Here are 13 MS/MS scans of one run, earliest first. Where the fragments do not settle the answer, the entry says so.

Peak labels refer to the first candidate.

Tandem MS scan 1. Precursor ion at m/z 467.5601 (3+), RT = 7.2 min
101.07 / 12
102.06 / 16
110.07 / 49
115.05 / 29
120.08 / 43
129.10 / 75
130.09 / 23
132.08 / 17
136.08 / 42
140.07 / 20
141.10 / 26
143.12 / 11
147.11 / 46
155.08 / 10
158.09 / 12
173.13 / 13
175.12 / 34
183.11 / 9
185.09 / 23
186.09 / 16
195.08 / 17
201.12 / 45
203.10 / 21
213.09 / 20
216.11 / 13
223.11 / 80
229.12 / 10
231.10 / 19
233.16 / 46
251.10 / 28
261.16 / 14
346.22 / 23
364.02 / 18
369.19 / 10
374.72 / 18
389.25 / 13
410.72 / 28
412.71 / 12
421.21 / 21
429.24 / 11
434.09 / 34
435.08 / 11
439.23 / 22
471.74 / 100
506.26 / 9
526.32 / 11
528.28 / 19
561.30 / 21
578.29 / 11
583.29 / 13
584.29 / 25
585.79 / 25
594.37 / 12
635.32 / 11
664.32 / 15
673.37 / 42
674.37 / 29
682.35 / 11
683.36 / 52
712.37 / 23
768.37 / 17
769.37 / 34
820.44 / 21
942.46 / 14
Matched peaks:
y1 +K: 147.11
y2 +K[GG]: 389.25
y3 +H: 526.32
y5 +AD: 712.37
y6++ +E: 421.21
y7 +T: 942.46
y7++: 471.74
y8++ +I: 528.28
y9++ +D: 585.79
b2 +ET: 231.10
y1-H2O: 129.10
y1-NH3: 130.09
b2-H2O: 213.09
a1: 102.06
a2: 203.10
imm. H: 110.07
Best match: ETDITEADHK[GG]K, 99%
PTMs: a diglycine remnant of ubiquitin on K10 | Formula: C57H93N17O24

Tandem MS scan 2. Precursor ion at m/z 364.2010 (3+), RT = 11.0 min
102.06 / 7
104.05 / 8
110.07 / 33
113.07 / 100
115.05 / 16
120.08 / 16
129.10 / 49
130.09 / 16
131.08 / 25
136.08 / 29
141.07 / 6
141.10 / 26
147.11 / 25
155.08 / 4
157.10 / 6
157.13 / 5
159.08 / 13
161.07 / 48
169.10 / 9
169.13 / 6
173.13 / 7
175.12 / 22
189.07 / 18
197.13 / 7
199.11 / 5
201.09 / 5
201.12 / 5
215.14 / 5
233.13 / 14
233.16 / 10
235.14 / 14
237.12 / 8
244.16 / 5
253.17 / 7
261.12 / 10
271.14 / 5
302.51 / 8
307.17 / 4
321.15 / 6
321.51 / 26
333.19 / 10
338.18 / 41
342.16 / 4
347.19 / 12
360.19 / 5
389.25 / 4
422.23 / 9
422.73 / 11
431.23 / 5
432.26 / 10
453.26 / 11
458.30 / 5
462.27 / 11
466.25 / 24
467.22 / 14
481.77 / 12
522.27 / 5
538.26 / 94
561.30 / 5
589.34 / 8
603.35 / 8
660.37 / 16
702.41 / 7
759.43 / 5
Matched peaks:
y1 +K: 147.11
y3 +AE: 347.19
y5 +AK[GG]: 660.37
y6 +V: 759.43
b2 +AP: 169.10
b4 +YV: 431.23
y1-H2O: 129.10
y1-NH3: 130.09
a2: 141.10
imm. E: 102.06
imm. Y: 136.08
Best match: APYVAK[GG]AEK, 99%
PTMs: a diglycine remnant of ubiquitin on K6 | Formula: C49H79N13O15

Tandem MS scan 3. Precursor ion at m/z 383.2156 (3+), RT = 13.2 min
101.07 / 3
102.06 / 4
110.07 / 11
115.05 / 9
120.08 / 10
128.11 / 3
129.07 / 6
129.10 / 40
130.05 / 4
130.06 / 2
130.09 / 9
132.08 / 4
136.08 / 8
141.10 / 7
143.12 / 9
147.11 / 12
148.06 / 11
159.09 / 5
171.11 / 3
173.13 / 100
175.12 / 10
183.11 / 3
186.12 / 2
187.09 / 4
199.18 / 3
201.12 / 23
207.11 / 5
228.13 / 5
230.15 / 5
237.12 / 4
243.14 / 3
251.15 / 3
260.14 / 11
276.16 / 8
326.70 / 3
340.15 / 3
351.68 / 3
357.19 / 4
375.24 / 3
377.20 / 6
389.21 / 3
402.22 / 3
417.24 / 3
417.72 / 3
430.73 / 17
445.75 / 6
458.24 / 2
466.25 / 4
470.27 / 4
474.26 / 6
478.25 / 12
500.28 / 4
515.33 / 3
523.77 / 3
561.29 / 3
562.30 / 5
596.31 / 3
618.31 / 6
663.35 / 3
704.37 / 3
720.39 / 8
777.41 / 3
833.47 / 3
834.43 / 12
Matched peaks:
y1 +E: 148.06
y2 +K: 276.16
y3 +T: 377.20
y4 +T: 478.25
y5 +K[GG]: 720.39
y6 +N: 834.43
y6++: 417.72
y7++ +I: 474.26
b2 +SL: 201.12
y1-H2O: 130.05
b2-H2O: 183.11
a2: 173.13
internal-IN: 228.13
internal-TK: 230.15
internal-NK[GG]: 357.19
internal-NK[GG]T: 458.24
internal-INK[GG]: 470.27
imm. E: 102.06
Best match: SLINK[GG]TTKE, 99%
PTMs: a diglycine remnant of ubiquitin on K5 | Formula: C48H86N14O18 | Species: Arabidopsis thaliana

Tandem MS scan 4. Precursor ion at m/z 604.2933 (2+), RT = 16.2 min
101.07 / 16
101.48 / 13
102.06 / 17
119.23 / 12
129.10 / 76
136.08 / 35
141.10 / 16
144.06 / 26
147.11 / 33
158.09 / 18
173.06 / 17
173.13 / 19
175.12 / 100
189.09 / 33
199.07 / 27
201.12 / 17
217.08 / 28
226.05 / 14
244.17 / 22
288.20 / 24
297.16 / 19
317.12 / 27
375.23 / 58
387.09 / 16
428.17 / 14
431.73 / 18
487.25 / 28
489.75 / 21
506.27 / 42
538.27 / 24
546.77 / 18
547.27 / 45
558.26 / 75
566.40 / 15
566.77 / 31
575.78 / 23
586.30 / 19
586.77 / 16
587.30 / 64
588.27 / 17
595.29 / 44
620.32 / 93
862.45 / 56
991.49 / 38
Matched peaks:
y1 +R: 175.12
y2 +L: 288.20
y3 +S: 375.23
y4 +M: 506.27
y5 +N: 620.32
y6 +K[GG]: 862.45
y6++: 431.73
y7 +E: 991.49
y8++ +T: 546.77
b2 +DT: 217.08
b4 +EK[GG]: 588.27
y1-NH3: 158.09
y7-H2O++: 487.25
y8-NH3++: 538.27
b2-H2O: 199.07
a2: 189.09
p-H2O++: 595.29
internal-SL-CO: 173.13
internal-SL: 201.12
imm. E: 102.06
Best match: DTEK[GG]NMSLR, 99%
PTMs: a diglycine remnant of ubiquitin on K4 | Formula: C47H82N16O19S

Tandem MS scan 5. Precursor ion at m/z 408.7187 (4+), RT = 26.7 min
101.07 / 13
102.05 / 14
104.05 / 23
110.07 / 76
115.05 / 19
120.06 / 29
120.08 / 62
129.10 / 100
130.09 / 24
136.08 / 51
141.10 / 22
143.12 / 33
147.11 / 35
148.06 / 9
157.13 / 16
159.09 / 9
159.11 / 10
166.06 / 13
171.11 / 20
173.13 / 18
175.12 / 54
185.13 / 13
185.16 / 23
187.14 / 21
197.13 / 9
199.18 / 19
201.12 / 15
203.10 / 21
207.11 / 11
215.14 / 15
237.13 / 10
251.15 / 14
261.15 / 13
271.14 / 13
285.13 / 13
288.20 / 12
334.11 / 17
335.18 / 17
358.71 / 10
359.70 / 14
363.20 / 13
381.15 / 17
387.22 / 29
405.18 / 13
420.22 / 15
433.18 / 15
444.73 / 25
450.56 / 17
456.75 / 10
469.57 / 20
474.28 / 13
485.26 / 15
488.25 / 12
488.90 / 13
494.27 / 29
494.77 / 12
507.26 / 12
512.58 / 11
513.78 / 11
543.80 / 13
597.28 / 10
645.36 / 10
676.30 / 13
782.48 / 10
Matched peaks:
y1 +R: 175.12
y4 +GNK: 474.28
y5++ +K[GG]: 358.71
y6++ +G: 387.22
y7++ +D: 444.73
y8++ +V: 494.27
y9++ +V: 543.80
b3 +MSD: 334.11
b4 +V: 433.18
y8-H2O++: 485.26
a4: 405.18
imm. M: 104.05
Best match: MSDVIVVDGK[GG]GNKR, 95%
PTMs: a diglycine remnant of ubiquitin on K10 | Formula: C67H118N22O23S

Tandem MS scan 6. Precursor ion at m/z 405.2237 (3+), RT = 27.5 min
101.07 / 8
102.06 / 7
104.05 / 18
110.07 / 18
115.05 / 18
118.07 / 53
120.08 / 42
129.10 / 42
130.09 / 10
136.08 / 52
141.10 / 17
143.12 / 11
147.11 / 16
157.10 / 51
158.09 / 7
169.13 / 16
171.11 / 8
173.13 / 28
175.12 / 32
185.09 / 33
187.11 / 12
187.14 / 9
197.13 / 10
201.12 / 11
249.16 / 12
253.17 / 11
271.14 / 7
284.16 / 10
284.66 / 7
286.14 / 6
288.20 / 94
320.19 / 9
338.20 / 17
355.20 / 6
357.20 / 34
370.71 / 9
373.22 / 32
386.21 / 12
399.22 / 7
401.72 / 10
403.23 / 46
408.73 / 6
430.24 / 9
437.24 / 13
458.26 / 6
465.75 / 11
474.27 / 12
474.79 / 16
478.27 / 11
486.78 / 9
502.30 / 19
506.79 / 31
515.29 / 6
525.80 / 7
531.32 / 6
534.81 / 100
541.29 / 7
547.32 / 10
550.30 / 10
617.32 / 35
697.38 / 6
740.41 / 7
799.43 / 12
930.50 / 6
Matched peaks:
y1 +R: 175.12
y2 +L: 288.20
y3 +D: 403.23
y4 +V: 502.30
y5 +D: 617.32
y6++ +K[GG]: 430.24
y7 +A: 930.50
y7++: 465.75
b2 +SP: 185.09
b3 +V: 284.16
b4 +A: 355.20
y1-NH3: 158.09
a2: 157.10
Best match: SPVAK[GG]DVDLR, 99%
PTMs: a diglycine remnant of ubiquitin on K5 | Formula: C51H88N16O18

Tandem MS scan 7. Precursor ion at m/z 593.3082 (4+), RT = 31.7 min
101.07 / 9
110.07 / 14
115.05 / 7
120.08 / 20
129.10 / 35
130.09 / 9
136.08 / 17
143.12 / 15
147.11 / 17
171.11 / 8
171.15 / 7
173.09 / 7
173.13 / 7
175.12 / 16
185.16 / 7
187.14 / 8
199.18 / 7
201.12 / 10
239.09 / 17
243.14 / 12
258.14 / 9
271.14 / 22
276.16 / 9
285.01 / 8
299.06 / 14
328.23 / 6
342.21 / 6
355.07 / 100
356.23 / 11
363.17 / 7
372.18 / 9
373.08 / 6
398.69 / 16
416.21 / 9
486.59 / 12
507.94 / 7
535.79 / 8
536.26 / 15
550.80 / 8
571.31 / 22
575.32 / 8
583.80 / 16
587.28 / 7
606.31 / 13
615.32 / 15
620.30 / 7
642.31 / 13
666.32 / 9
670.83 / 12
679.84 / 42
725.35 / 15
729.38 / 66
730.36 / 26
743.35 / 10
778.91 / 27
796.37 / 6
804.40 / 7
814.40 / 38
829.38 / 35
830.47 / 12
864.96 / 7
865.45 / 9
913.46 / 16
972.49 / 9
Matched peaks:
y1 +K: 147.11
y2 +E: 276.16
y6: 730.36
y7 +K[GG]: 972.49
y8++ +K: 550.80
y9++ +E: 615.32
y10++ +E: 679.84
y11++ +V: 729.38
y11+++: 486.59
y12++ +V: 778.91
y14++ +TA: 864.96
b4: 416.21
b6 +PE: 642.31
b7 +T: 743.35
b7++: 372.18
b8 +A: 814.40
b9 +V: 913.46
y1-H2O: 129.10
y1-NH3: 130.09
y2-H2O: 258.14
y9-H2O++: 606.31
y10-H2O++: 670.83
b7-H2O: 725.35
b7-H2O++: 363.17
b8-H2O: 796.37
b8-H2O++: 398.69
internal-AV-CO: 143.12
internal-AV: 171.11
internal-TA: 173.09
Best match: KGETPETAVVEEKK[GG]PEVEEK, 75%; else KGETPETAVVEEK[GG]KPEVEEK, 25%
The site of the modification is ambiguous.
Species: Arabidopsis thaliana

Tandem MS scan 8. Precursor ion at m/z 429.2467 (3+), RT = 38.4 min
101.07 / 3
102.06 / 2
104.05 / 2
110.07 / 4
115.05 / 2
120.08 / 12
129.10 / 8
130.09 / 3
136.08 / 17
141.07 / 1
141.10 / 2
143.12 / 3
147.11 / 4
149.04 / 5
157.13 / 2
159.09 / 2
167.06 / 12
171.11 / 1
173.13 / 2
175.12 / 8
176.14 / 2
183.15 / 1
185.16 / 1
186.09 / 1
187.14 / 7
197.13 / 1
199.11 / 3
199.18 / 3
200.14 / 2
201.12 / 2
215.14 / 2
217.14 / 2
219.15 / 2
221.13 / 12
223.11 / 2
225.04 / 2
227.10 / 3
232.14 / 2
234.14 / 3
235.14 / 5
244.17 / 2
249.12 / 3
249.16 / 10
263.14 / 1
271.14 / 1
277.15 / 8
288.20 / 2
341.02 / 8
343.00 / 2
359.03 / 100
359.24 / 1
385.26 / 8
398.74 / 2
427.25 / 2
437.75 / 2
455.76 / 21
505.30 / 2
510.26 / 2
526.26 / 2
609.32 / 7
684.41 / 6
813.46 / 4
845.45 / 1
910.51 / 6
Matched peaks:
y1 +R: 175.12
y2 +L: 288.20
y3 +P: 385.26
y5 +GK[GG]: 684.41
y6 +E: 813.46
y7 +P: 910.51
y7++: 455.76
y8++ +V: 505.30
b2 +IY: 277.15
a2: 249.16
internal-PEGK[GG]: 526.26
imm. E: 102.06
imm. Y: 136.08
Best match: IYVPEGK[GG]PLR, 99%
PTMs: a diglycine remnant of ubiquitin on K7 | Formula: C59H96N16O16

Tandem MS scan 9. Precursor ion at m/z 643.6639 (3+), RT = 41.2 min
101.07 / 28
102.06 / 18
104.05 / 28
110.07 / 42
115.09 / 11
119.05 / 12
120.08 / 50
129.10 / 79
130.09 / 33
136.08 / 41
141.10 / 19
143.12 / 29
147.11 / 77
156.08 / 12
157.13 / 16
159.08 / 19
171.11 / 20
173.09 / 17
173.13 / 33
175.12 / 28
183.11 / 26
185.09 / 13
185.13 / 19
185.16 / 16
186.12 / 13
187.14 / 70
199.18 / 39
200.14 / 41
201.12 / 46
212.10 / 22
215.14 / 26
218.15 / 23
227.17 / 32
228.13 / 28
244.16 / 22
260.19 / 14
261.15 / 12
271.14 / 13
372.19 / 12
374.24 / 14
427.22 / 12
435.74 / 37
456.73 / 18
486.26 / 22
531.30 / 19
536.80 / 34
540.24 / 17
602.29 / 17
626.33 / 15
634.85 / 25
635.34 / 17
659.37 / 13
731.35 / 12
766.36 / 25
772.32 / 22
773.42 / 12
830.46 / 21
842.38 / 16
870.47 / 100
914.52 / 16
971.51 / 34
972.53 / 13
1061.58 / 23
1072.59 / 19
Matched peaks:
y1 +K: 147.11
y2 +A: 218.15
y6: 659.37
y7 +N: 773.42
y8 +P: 870.47
y8++: 435.74
y9 +T: 971.51
y9++: 486.26
b2 +QV: 228.13
y1-H2O: 129.10
y1-NH3: 130.09
y2-NH3: 201.12
y8-NH3++: 427.22
a1: 101.07
a2: 200.14
internal-PNNVD: 540.24
imm. E: 102.06
imm. M: 104.05
Best match: QVMEEK[GG]VTPNNVDIAK, 90%
PTMs: a diglycine remnant of ubiquitin on K6 | Formula: C81H137N23O29S

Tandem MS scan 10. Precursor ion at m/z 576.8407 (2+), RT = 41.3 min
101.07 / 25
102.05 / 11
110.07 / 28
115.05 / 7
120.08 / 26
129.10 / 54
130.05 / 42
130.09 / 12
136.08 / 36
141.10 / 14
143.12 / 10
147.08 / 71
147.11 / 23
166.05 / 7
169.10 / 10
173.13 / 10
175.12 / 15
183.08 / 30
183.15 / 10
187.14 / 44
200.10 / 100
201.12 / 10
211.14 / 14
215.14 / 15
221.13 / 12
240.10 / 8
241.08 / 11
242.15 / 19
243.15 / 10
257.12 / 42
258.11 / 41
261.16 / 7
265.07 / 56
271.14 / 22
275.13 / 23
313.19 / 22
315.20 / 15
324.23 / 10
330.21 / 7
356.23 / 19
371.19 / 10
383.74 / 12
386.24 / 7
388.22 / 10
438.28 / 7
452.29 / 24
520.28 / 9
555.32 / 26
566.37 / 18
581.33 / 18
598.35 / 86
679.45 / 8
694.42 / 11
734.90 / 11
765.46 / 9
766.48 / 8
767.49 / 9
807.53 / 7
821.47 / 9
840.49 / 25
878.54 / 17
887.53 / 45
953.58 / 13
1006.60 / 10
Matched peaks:
y1 +Q: 147.08
y2 +Q: 275.13
y3 +L: 388.22
y5 +PL: 598.35
y6 +K[GG]: 840.49
y7 +L: 953.58
b2 +AQ: 200.10
b3 +L: 313.19
b4 +K[GG]: 555.32
b6 +PL: 765.46
b7 +L: 878.54
b8 +Q: 1006.60
y1-NH3: 130.05
y2-H2O: 257.12
y2-NH3: 258.11
y3-NH3: 371.19
y5-NH3: 581.33
b2-NH3: 183.08
internal-PL-CO: 183.15
internal-PL: 211.14
internal-QL: 242.15
internal-PLL: 324.23
internal-LK[GG]: 356.23
internal-PLLQ: 452.29
imm. Q: 101.07
Best match: AQLK[GG]PLLQQ, 99%
PTMs: a diglycine remnant of ubiquitin on K4 | Formula: C51H89N15O15

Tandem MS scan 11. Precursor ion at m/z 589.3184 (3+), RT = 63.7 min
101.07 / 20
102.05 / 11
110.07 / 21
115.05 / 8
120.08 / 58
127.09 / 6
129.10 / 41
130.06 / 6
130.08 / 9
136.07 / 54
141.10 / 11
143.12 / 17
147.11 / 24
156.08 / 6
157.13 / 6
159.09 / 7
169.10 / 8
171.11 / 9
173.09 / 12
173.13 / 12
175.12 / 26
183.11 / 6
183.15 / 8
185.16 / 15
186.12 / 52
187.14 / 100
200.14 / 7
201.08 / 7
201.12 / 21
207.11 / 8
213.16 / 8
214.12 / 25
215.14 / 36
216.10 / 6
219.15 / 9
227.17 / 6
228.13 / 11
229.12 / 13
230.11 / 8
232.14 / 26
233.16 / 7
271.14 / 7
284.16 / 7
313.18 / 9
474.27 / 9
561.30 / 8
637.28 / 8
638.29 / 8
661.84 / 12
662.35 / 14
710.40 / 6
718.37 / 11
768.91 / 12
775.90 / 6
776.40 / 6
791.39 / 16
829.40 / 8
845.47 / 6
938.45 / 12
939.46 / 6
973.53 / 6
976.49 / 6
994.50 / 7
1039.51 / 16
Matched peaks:
y1 +R: 175.12
y2 +G: 232.14
y3 +K[GG]: 474.27
y4 +S: 561.30
y5 +T: 662.35
y6 +E: 791.39
y7 +F: 938.45
y8 +T: 1039.51
b2 +NV: 214.12
b3 +V: 313.18
y11-H2O++: 661.84
y12-H2O++: 718.37
b7-NH3: 710.40
a2: 186.12
imm. E: 102.05
imm. F: 120.08
Best match: NVVITSLTFETSK[GG]GR, 99%
PTMs: a diglycine remnant of ubiquitin on K13 | Formula: C76H128N22O26

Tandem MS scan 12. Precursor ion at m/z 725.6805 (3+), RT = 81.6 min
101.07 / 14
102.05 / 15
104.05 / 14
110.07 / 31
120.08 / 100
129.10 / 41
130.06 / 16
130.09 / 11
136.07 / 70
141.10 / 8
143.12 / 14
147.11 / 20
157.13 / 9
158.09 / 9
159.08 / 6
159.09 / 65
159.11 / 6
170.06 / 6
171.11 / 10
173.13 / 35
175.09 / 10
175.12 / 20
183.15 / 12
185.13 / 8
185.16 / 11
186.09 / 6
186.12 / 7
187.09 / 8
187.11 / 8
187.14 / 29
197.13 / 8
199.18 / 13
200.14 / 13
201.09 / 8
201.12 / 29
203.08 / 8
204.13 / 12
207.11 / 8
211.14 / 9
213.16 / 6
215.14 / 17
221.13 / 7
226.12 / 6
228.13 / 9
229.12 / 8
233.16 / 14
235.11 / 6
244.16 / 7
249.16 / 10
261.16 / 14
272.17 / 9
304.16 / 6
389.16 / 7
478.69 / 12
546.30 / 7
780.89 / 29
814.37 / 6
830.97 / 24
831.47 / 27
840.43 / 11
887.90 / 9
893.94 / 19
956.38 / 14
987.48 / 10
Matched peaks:
y1 +K: 147.11
y2 +G: 204.13
y5 +WGV: 546.30
y13++: 780.89
y15++ +PE: 893.94
b2 +MA: 203.08
b3 +W: 389.16
y1-H2O: 129.10
y1-NH3: 130.09
y2-H2O: 186.12
y2-NH3: 187.11
a2: 175.09
imm. Q: 101.07
imm. E: 102.05
imm. M: 104.05
imm. F: 120.08
imm. W: 159.09
Best match: MAWPEPK[GG]QFAEEAWGVGK, 90%
PTMs: a diglycine remnant of ubiquitin on K7 | Formula: C100H143N25O28S

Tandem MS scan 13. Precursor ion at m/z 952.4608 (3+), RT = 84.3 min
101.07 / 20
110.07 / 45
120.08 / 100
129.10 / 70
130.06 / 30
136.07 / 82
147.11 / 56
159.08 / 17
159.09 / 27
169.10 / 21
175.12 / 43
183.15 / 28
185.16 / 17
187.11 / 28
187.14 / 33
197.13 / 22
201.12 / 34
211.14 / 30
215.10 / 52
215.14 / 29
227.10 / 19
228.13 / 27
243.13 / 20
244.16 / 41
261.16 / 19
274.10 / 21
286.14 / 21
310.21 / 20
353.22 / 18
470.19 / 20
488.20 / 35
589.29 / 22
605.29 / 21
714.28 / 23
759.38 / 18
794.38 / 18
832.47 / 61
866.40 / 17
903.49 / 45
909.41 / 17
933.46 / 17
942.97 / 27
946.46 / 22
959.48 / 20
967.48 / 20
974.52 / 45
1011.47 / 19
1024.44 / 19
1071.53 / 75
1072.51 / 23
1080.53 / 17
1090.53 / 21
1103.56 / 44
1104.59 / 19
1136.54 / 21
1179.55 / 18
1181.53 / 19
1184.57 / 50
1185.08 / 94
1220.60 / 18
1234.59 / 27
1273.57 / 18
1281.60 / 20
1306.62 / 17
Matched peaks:
y1 +K: 147.11
y2 +P: 244.16
y7: 832.47
y8 +A: 903.49
y9 +A: 974.52
y10 +E: 1103.56
y19++: 1071.53
y21++ +PE: 1184.57
b2 +VD: 215.10
b3 +A: 286.14
b5 +SD: 488.20
b7 +PE: 714.28
b12: 1281.60
b24++: 1306.62
y1-H2O: 129.10
b5-H2O: 470.19
a2: 187.11
p-H2O+++: 946.46
internal-DAS: 274.10
imm. Q: 101.07
imm. F: 120.08
y21++ isotope: 1185.08
Best match: VDASDPEPEDLIDDQLEAAGFK[GG]AAPK, 90%
PTMs: a diglycine remnant of ubiquitin on K22 | Formula: C123H191N31O47 | Species: Arabidopsis thaliana

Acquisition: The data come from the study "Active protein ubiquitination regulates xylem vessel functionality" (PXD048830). The sample was taken from Arabidopsis thaliana. Sample details: material: seedling; treatment: dexamethasone (DEX); dose: 10 uM; time: 6 h; medium: Murashige and Skoog medium; extract: ubiquitin remnant (K-ε-GG) peptide immunoprecipitation. Digestion: trypsin. MS instrument: Q Exactive Plus | fragmentation: HCD.